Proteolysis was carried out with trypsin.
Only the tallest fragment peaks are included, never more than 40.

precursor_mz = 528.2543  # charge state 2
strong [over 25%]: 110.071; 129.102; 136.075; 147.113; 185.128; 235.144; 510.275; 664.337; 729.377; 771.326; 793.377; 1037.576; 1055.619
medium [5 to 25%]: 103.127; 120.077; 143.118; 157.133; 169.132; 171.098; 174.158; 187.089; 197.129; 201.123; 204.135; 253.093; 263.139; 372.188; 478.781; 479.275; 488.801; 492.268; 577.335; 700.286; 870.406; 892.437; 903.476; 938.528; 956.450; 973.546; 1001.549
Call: VYELM[Oxidation]EAGK (good, 90%)
Calculated monoisotopic mass: 1054.5005 Da
Precursor error: -6.1 ppm
Backbone bonds with an ion: 5 of 8
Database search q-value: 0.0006
Measured neutral mass: 1054.494 Da
Residues whose order the peaks leave open: L4-A7
Annotation:
y1 147.11
y2 204.14
y6 664.34
y7 793.38
y8 956.45
b2 263.14
y1-H2O 129.10
y7-CH4SO 729.38
a2 235.14
imm. Y 136.08